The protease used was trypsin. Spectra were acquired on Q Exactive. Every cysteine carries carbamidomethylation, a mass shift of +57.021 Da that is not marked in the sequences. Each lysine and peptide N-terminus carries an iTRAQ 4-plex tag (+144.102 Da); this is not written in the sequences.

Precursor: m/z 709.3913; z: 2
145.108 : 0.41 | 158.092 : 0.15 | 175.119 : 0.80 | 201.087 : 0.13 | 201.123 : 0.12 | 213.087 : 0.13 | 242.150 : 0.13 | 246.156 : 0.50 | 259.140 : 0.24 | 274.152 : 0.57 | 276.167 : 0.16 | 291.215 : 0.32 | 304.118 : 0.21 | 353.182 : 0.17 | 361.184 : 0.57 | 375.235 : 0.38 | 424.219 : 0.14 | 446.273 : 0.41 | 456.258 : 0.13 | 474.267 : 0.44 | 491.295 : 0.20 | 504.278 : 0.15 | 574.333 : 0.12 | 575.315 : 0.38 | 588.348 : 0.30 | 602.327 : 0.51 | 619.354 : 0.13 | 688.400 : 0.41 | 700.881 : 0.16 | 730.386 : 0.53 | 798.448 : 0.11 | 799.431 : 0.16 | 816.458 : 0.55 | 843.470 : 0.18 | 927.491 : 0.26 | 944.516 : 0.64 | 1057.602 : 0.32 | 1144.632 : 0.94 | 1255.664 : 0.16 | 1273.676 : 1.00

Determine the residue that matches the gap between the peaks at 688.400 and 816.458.
Measured gap 128.058 versus residue mass 128.059: a match to glutamine (Q).

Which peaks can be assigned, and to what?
[(1144.632, "y10"), (175.119, "y1"), (944.516, "y8"), (361.184, "b2"), (274.152, "b1"), (816.458, "y7"), (730.386, "b5"), (602.327, "b4"), (246.156, "a1"), (474.267, "b3"), (145.108, "cleaved tag"), (446.273, "a3"), (688.400, "y6"), (375.235, "y3"), (575.315, "y5"), (1057.602, "y9"), (927.491, "y8-NH3"), (259.140, "y2-NH3"), (843.470, "b6"), (799.431, "y7-NH3"), (276.167, "y2"), (700.881, "precursor-NH3++"), (504.278, "y4"), (158.092, "y1-NH3"), (456.258, "b3-H2O"), (201.087, "int AE"), (242.150, "int LQ"), (574.333, "a4"), (201.123, "int SL"), (798.448, "y7-H2O")]

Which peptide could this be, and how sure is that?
{"ESLQQLAEVTR": 0.99}